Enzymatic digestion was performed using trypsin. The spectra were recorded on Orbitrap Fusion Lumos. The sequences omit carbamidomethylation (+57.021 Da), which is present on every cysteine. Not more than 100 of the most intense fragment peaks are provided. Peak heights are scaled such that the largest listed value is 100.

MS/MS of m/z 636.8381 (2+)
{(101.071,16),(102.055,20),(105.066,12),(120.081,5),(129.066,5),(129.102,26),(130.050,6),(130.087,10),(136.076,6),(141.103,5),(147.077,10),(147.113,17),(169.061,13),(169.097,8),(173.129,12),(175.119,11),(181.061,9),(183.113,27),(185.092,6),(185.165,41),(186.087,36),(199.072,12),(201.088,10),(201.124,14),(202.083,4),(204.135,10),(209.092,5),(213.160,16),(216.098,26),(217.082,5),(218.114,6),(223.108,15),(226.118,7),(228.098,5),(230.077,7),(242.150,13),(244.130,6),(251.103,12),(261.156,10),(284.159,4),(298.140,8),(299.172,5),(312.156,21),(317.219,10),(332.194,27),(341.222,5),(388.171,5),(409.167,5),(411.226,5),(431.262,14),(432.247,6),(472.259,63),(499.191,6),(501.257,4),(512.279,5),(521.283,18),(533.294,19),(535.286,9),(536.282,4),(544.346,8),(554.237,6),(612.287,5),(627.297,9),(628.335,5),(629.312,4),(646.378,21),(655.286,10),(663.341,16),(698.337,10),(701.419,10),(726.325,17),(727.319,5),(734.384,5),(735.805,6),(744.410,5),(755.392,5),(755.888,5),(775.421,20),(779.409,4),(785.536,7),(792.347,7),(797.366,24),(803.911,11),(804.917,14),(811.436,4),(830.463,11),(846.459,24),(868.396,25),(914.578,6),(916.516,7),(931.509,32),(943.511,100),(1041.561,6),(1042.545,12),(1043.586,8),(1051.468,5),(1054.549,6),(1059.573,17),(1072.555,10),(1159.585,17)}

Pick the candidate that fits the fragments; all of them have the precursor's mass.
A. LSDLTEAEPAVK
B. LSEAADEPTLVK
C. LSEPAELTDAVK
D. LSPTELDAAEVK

LSEPAELTDAVK, candidate C.

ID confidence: secure
Ion assignments: 147.113 y1+, 317.219 y3+, 432.247 y4+, 533.294 y5+, 646.378 y6+, 775.421 y7+, 846.459 y8+, 943.511 y9+, 472.259 y9++, 1072.555 y10+, 1159.585 y11+, 201.124 b2+, 627.297 b6+, 129.102 y1-H2O+, 130.087 y1-NH3+, 1054.549 y10-H2O+, 183.113 b2-H2O+, 312.156 b3-H2O+, 173.129 a2+, 298.140 EPA internal, 411.226 PAEL internal, 102.055 imm E
Likely co-fragmented peptide: SASLQQQISDDAGATTSAR [z=3] - 175.119 y1+, 535.286 y5+, 663.341 y7+, 734.384 y8+, 1051.468 y11+